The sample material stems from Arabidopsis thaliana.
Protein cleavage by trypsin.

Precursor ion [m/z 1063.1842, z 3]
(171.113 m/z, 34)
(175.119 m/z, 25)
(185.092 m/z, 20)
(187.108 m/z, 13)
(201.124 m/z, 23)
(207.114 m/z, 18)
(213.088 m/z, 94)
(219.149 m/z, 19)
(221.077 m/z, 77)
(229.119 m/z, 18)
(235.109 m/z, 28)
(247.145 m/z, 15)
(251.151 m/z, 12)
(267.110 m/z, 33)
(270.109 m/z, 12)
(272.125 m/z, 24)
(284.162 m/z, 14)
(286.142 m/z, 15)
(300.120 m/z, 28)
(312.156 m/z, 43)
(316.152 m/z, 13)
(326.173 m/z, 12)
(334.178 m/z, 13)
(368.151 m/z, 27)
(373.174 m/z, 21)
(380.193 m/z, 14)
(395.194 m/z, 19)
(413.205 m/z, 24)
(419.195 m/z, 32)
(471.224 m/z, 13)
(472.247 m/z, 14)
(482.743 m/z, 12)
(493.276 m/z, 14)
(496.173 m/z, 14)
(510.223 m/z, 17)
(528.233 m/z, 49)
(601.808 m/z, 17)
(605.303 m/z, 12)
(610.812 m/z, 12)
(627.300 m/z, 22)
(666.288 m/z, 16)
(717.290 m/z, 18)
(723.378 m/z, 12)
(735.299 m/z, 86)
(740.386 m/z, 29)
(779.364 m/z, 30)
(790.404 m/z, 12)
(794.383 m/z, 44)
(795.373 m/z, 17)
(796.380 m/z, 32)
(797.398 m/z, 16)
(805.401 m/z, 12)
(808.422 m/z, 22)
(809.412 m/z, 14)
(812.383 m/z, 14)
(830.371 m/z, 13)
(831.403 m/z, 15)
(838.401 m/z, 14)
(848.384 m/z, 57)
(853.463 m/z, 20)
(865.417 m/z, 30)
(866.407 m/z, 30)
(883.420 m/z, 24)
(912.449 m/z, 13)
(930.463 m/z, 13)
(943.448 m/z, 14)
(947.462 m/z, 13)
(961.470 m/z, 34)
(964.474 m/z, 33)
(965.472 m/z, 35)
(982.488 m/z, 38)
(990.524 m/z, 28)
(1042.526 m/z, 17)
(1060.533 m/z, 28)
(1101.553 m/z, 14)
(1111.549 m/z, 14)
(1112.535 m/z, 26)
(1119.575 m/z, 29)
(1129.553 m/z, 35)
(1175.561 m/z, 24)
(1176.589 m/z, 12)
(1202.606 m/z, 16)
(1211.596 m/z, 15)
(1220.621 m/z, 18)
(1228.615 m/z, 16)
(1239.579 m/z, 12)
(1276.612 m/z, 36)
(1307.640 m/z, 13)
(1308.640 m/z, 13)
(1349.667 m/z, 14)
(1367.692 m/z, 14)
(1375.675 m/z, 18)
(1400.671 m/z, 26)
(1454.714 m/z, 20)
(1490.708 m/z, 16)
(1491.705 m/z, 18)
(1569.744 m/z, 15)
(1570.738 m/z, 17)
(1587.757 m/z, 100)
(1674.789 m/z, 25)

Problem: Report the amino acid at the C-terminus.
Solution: D, that is, aspartate.

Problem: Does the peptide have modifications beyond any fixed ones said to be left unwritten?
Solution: No modification to report.

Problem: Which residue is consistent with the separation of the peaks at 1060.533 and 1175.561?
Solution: The spacing comes out at 115.028. That corresponds to aspartate (D), residue mass 115.027.

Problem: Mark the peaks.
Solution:
* 221.077 = y2
* 368.151 = y3
* 735.299 = y6
* 848.384 = y7
* 961.470 = y8
* 1060.533 = y9
* 1175.561 = y10
* 1276.612 = y11
* 1375.675 = y12
* 1490.708 = y13
* 1587.757 = y14
* 794.383 = y14²⁺
* 1674.789 = y15
* 171.113 = b2
* 471.224 = b5
* 796.380 = b8
* 883.420 = b9
* 982.488 = b10
* 1129.553 = b11
* 1228.615 = b12
* 1400.671 = b14
* 717.290 = y6-H2O
* 830.371 = y7-H2O
* 943.448 = y8-H2O
* 1042.526 = y9-H2O
* 1569.744 = y14-H2O
* 779.364 = b8-NH3
* 865.417 = b9-H2O
* 964.474 = b10-H2O
* 965.472 = b10-NH3
* 1111.549 = b11-H2O
* 1112.535 = b11-NH3
* 1211.596 = b12-NH3
* 1101.553 = a11
* 185.092 = SP internal
* 187.108 = SV internal
* 201.124 = LS internal
* 207.114 = FS-CO internal
* 213.088 = PD internal
* 219.149 = VF-CO internal
* 229.119 = VE internal
* 235.109 = FS internal
* 247.145 = VF internal
* 251.151 = LH internal
* 267.110 = HE internal
* 270.109 = GPD internal
* 272.125 = VGD internal
* 286.142 = GDL internal
* 300.120 = SPD internal
* 312.156 = PDV internal
* 316.152 = DLS internal
* 326.173 = PDL internal
* 334.178 = SVF internal
* 373.174 = GDLS internal
* 380.193 = LHE internal
* 413.205 = PDLS internal
* 419.195 = FVGD internal
* 493.276 = LLHE internal
* 528.233 = PDVTD internal
* 627.300 = PDVTDV internal
* 1491.705 = y13 iso1
* 1570.738 = y14-H2O iso1

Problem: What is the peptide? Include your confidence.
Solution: AVENGPDLSVFVGDLSPDVTDVLLHETFSD (high, 99%)